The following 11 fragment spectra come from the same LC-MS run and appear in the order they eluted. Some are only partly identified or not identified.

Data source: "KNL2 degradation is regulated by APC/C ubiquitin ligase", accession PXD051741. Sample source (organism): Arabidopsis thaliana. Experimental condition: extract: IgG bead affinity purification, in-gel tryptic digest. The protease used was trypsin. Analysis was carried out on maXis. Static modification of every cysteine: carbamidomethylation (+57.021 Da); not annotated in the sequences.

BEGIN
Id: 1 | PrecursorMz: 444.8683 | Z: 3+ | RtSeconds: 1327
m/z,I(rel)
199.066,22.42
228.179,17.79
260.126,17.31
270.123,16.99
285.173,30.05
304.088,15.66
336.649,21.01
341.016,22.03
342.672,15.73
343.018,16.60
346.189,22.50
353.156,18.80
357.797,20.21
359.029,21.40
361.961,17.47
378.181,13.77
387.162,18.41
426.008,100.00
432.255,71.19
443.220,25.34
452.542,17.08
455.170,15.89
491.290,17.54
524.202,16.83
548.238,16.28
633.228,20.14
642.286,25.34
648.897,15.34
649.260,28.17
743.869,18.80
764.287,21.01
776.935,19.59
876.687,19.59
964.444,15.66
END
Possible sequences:
- RDDFDDHGSLR (0.70)
Ion assignments: {"432.255": "y4", "342.672": "y6^2", "387.162": "b3", "649.260": "b5", "764.287": "b6"}

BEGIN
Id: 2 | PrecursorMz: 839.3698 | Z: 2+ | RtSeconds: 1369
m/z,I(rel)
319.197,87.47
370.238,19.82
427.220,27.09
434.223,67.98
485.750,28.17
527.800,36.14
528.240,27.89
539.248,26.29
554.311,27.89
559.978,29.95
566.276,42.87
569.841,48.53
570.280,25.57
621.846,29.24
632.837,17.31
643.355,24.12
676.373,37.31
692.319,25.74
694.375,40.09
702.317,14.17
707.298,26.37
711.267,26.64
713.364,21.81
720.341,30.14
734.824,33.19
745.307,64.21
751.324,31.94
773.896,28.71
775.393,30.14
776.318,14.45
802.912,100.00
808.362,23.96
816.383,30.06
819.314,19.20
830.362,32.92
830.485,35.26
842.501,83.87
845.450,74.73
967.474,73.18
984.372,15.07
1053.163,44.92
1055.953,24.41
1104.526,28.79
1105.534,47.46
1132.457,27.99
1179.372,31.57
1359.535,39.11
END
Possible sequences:
- TANDGDHGSEFLN[Deamidated]TAK (0.80)
Ion assignments: {"319.197": "y3", "434.223": "y4", "694.375": "y6", "967.474": "y9", "1104.526": "y10", "711.267": "b7", "984.372": "b10", "1359.535": "b13", "676.373": "y6-H2O", "830.362": "precursor-H2O^2"}

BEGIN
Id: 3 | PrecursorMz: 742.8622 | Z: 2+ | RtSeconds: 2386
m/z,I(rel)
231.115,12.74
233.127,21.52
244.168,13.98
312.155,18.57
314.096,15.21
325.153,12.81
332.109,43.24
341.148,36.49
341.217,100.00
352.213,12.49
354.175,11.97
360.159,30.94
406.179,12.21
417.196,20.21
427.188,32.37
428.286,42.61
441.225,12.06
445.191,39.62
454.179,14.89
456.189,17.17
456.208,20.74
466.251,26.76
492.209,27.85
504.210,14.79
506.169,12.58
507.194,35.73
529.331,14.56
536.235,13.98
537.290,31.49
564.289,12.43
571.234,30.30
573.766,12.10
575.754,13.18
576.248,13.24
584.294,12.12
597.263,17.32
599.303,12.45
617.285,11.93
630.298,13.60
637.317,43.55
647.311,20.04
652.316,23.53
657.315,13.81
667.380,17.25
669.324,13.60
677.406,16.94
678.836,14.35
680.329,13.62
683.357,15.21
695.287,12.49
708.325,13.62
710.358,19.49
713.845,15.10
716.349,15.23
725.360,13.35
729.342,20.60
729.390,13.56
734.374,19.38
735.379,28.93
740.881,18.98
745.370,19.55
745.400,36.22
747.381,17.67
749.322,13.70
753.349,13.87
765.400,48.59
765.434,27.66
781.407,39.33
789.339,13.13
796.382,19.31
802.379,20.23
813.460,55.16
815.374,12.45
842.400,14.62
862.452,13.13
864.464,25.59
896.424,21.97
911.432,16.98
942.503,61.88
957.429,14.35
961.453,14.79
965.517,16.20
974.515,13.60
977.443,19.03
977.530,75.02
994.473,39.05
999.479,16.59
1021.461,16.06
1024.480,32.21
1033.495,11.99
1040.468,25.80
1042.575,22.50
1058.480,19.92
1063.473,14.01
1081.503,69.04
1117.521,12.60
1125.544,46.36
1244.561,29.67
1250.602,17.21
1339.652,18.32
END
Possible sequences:
- MVEM[Oxidation]PVDPLDPPK picked at isotope +1 (0.70)
Ion assignments: {"244.168": "y2", "341.217": "y3", "781.407": "y7", "977.530": "y9", "231.115": "b2", "360.159": "b3", "507.194": "b4", "710.358": "precursor-CH4SO^2"}

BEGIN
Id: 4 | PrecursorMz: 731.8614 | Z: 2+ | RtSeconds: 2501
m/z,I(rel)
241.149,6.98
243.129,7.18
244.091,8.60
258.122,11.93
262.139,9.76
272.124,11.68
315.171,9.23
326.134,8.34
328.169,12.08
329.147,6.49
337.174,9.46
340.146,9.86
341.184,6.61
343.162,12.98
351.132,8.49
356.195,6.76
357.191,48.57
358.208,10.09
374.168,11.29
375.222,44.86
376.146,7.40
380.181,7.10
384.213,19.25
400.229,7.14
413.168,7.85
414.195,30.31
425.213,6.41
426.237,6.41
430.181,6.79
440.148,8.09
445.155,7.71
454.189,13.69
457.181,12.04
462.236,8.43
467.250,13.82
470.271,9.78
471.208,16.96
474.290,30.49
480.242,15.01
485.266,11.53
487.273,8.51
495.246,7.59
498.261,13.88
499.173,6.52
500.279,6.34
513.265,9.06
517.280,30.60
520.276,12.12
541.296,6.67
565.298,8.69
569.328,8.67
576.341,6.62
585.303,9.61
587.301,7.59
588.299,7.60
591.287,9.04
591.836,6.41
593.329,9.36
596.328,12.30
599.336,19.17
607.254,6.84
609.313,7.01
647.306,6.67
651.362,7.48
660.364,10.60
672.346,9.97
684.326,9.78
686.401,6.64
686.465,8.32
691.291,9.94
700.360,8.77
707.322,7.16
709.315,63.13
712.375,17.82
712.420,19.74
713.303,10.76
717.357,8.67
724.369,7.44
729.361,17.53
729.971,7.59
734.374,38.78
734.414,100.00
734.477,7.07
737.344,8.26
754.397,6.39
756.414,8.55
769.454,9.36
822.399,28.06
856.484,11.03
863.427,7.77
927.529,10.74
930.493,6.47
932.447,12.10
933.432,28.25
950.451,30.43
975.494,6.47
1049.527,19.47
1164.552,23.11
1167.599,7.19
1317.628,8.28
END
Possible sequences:
- GLQDVQINDN[Deamidated]FAK (0.80)
- GLQDVQIN[Deamidated]DNFAK (0.10)
The peaks do not settle the modification site.
Ion assignments for the first candidate: {"480.242": "y4", "709.315": "y6", "822.399": "y7", "950.451": "y8", "1049.527": "y9", "1164.552": "y10", "414.195": "b4", "513.265": "b5", "754.397": "b7", "462.236": "y4-H2O", "691.291": "y6-H2O", "932.447": "y8-H2O", "933.432": "y8-NH3", "343.162": "internal-QDV"}

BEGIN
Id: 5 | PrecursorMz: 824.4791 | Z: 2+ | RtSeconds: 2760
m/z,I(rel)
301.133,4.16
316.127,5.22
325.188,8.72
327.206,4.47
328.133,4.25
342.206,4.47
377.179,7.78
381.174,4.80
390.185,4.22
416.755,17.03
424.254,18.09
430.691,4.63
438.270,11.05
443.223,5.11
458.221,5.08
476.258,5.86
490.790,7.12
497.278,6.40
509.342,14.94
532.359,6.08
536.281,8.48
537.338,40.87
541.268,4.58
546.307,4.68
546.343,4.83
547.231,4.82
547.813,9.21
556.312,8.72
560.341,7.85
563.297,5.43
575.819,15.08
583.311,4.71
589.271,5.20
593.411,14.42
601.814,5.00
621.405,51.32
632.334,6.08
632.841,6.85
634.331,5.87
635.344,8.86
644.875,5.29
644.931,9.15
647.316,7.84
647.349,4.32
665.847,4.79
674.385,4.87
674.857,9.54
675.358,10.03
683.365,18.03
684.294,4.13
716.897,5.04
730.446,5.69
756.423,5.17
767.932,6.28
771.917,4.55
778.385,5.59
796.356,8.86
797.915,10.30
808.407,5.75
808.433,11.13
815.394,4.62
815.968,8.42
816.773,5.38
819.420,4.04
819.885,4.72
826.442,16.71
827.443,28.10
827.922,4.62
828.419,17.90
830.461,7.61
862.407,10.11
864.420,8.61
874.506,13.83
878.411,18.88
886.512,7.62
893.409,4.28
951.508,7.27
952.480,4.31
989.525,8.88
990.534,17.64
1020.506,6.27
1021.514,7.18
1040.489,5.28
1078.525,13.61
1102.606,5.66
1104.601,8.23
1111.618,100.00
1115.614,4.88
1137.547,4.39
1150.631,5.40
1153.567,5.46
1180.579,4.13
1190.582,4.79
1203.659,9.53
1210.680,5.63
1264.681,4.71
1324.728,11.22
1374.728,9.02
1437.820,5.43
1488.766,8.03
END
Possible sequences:
- IPINVPQTIQGAAVAR (0.80)
Ion assignments: {"886.512": "y9", "1111.618": "y11", "556.312": "y11^2", "1210.680": "y12", "1324.728": "y13", "1437.820": "y14", "767.932": "y15^2", "438.270": "b4", "537.338": "b5", "509.342": "a5", "815.968": "precursor-NH3^2", "325.188": "internal-PIN", "424.254": "internal-PINV"}

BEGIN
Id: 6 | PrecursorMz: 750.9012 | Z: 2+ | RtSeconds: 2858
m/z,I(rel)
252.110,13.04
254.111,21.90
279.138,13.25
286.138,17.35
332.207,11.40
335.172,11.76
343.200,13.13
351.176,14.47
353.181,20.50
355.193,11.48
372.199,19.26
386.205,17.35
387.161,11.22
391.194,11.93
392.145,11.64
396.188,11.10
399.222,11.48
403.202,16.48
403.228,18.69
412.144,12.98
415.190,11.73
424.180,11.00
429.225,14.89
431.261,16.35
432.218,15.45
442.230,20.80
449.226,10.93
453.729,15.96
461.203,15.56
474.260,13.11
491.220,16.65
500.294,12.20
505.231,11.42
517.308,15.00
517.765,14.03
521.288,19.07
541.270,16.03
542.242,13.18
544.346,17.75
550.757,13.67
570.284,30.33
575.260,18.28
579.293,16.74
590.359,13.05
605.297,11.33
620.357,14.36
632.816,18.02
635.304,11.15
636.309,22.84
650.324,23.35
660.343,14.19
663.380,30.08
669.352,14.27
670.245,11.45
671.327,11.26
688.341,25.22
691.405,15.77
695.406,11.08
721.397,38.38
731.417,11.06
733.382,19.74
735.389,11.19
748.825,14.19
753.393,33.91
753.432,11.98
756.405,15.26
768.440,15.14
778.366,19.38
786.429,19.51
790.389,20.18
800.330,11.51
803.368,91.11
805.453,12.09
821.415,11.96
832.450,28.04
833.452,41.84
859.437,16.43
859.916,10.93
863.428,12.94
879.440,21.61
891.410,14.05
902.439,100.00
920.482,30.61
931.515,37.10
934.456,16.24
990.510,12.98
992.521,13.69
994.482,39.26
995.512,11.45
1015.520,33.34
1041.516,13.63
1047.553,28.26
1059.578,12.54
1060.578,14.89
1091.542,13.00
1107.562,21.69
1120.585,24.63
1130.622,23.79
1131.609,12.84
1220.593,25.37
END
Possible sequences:
- [Delta:H(2)C(2)]-ASSVAQVVTSLQER (0.40)
Ion assignments: {"432.218": "y3", "733.382": "y6", "832.450": "y7", "931.515": "y8", "1059.578": "y9", "1130.622": "y10", "442.230": "b5", "570.284": "b6", "669.352": "b7", "415.190": "y3-NH3", "521.288": "y9-H2O^2", "254.111": "b3-H2O", "353.181": "b4-H2O", "1060.578": "y9 isotope"}

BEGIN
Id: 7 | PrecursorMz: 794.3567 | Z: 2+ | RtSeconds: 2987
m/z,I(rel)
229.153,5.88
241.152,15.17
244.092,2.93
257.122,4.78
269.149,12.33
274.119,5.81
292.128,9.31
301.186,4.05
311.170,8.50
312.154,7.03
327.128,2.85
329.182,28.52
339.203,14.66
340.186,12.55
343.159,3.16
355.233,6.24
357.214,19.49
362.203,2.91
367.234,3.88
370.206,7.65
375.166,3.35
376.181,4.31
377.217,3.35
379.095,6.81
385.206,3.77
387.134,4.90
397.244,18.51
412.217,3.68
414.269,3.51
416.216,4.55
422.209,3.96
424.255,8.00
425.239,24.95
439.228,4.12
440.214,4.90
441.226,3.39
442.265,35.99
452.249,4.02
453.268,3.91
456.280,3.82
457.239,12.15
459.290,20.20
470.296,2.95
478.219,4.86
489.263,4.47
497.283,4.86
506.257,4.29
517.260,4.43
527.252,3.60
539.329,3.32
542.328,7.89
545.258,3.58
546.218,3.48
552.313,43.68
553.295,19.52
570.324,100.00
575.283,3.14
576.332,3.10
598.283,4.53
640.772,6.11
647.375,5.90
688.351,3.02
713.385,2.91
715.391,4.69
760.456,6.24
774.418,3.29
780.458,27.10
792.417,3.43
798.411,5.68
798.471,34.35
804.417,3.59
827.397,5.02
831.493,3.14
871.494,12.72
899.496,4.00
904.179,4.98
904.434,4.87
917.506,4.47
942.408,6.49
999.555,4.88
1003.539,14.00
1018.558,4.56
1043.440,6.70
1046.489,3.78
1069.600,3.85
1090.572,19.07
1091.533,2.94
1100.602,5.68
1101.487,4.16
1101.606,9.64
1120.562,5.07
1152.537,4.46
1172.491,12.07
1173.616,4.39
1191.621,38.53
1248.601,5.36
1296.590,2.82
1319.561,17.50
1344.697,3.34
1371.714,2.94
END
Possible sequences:
- [Delta:H(2)C(2)]-ELFETDSVYDSEK (0.35)
Ion assignments: {"478.219": "y4", "942.408": "y8", "1043.440": "y9", "1172.491": "y10", "1319.561": "y11", "269.149": "b2", "416.216": "b3", "545.258": "b4", "527.252": "b4-H2O", "241.152": "a2"}

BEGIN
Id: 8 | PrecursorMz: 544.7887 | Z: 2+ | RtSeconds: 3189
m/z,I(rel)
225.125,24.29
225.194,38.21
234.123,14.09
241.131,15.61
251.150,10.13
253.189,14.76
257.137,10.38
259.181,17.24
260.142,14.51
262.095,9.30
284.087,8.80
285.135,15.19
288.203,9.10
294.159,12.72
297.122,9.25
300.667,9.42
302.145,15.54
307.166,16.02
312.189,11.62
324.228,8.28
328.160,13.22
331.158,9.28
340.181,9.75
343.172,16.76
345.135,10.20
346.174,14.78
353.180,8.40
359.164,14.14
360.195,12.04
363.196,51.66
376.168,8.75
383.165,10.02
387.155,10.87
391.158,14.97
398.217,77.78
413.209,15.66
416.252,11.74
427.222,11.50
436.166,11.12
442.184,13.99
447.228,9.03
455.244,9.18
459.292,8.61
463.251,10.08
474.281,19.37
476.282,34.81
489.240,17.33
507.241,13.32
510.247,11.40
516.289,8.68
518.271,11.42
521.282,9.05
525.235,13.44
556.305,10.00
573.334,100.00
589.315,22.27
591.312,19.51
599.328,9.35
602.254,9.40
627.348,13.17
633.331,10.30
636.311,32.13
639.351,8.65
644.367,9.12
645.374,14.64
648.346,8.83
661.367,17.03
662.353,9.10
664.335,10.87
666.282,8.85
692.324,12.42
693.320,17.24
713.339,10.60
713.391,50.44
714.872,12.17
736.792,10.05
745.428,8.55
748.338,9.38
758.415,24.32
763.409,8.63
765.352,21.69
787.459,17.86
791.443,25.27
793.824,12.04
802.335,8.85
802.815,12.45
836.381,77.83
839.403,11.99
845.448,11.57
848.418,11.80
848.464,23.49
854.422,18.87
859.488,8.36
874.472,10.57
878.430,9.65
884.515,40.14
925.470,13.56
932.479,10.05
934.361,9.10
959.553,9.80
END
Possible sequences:
- [Delta:H(2)C(2)]-LLAEFENAR (0.75)
Ion assignments: {"360.195": "y3", "489.240": "y4", "636.311": "y5", "765.352": "y6", "836.381": "y7", "253.189": "b2", "324.228": "b3", "343.172": "y3-NH3", "748.338": "y6-NH3", "225.194": "a2"}

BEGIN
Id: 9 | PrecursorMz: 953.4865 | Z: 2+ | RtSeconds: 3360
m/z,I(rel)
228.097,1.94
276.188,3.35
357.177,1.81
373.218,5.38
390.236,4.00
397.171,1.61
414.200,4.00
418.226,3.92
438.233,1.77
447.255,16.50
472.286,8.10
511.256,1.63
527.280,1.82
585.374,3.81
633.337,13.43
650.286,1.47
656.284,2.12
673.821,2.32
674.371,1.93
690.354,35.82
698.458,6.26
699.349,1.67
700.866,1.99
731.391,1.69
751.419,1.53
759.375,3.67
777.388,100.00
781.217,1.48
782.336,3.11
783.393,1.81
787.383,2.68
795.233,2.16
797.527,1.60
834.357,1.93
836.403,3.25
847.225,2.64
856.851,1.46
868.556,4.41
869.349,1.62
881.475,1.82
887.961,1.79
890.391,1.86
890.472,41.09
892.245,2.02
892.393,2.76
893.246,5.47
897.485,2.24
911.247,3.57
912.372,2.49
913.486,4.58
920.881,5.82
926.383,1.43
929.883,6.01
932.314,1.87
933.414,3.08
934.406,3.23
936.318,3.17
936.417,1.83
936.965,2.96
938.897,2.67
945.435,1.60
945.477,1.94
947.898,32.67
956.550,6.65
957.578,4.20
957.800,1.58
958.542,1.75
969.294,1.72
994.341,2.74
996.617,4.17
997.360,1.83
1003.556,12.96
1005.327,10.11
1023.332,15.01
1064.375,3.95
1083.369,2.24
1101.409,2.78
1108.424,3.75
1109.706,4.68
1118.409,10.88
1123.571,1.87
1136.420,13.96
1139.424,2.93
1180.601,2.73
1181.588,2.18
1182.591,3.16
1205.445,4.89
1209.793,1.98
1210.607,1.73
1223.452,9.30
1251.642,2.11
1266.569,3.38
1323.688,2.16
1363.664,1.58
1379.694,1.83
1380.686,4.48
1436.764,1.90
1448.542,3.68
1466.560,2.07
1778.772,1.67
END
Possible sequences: no confident match

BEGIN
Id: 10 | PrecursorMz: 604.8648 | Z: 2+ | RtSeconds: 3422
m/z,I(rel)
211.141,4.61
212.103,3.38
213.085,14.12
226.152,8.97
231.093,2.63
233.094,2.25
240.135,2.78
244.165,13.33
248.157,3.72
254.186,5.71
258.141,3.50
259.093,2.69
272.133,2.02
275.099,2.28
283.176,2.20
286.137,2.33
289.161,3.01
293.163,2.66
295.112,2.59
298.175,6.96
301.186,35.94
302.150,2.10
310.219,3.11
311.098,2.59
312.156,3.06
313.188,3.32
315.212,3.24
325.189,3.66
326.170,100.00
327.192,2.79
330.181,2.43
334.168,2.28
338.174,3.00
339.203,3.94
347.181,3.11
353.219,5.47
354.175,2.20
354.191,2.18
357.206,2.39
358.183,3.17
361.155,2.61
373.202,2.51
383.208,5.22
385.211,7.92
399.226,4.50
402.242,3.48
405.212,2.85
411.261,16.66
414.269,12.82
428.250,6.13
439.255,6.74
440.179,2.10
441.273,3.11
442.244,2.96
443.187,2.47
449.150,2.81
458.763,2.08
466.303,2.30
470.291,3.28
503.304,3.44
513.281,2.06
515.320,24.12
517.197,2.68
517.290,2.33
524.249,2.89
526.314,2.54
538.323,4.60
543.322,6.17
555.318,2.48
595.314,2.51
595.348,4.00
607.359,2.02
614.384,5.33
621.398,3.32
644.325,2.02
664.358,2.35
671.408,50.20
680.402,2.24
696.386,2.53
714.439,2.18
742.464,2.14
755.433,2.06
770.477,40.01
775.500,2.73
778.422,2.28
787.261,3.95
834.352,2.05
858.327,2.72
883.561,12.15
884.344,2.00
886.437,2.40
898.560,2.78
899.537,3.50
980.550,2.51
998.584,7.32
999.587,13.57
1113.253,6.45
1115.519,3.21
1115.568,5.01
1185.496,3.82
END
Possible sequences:
- [Delta:H(2)C(2)]-LADLVGVTLGPK (0.90)
PTMs: an acetaldehyde adduct on the N-terminus
Monoisotopic mass: 1207.7176 Da
Ion assignments: {"244.165": "y2", "301.186": "y3", "414.269": "y4", "515.320": "y5", "614.384": "y6", "671.408": "y7", "770.477": "y8", "883.561": "y9", "998.584": "y10", "211.141": "b2", "326.170": "b3", "439.255": "b4", "538.323": "b5", "595.348": "b6", "226.152": "y2-H2O", "283.176": "y3-H2O", "526.314": "y11-H2O^2", "298.175": "a3", "411.261": "a4", "399.226": "internal-ADLV"}

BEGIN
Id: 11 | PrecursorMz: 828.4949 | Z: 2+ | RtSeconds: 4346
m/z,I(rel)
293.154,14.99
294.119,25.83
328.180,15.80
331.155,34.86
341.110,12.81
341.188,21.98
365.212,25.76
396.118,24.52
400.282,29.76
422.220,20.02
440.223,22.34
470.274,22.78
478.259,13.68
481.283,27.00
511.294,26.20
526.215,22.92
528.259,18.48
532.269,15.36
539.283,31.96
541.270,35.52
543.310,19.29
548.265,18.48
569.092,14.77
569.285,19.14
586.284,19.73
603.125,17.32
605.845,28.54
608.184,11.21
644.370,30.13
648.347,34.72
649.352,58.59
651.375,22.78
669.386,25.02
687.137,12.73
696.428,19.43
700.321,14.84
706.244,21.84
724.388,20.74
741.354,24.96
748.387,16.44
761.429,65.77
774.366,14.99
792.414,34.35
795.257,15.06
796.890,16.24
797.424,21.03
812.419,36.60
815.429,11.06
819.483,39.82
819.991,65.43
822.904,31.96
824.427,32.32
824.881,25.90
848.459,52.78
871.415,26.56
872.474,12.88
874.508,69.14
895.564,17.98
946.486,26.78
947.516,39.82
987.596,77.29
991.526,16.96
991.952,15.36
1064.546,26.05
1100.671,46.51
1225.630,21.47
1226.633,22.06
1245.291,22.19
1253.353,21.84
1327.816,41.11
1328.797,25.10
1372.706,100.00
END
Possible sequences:
- QSLGGLLILLPQTFR (0.90)
PTMs: none
Chemical formula: C77H130N20O20
Monoisotopic mass: 1654.9770 Da
Ion assignments: {"648.347": "y5", "761.429": "y6", "874.508": "y7", "987.596": "y8", "1100.671": "y9", "1327.816": "y12", "669.386": "b7", "895.564": "b9", "539.283": "b6-NH3", "651.375": "b7-H2O", "819.483": "precursor-H2O^2", "819.991": "precursor-NH3^2"}